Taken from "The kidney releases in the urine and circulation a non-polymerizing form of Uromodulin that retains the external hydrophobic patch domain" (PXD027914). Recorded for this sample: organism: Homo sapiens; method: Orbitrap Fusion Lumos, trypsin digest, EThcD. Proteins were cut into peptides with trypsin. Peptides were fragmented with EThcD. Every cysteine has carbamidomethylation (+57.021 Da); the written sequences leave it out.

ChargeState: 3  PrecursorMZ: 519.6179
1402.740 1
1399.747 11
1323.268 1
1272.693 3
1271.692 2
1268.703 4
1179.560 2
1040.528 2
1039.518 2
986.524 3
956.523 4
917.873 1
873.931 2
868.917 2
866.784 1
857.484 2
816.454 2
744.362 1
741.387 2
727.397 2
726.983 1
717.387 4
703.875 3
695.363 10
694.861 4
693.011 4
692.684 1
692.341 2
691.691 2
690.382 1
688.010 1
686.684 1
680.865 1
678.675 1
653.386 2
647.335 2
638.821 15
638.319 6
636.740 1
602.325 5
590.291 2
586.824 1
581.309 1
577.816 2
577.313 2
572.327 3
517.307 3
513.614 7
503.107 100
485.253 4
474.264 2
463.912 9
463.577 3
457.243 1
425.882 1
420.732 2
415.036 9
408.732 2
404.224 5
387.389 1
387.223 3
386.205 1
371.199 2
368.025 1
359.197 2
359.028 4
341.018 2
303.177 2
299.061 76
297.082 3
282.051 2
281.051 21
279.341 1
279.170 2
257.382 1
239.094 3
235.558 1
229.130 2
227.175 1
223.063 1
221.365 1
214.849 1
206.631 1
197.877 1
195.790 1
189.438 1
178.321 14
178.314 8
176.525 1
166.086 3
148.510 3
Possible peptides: {"SANLAQGVVEALTQR": "confident"}
Calculated mass: 1555.8318 Da | Precursor error: +0.0 ppm | Bond coverage: 12 of 14 | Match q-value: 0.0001 | Measured neutral mass: 1555.832 Da | Order not fixed by the main ion series: A2-N3, G7-V8
Assignments: 1399.747 c14, 513.614 precursor-18(3+), 404.224 y3, 602.325 c6, 1268.703 z12, 956.523 z9, 717.387 y6, 572.327 z5, 517.307 y4, 1272.693 c13 isotope, 986.524 c10, 1271.692 c13, 577.816 y11-17(2+), 577.313 y11-18(2+), 1040.528 b11, 359.197 y6(2+), 408.732 y7(2+), 303.177 y2, 727.397 z14(2+), 857.484 c9, 741.387 b8, 474.264 c5, 816.454 y7, 386.205 b4, 457.243 b5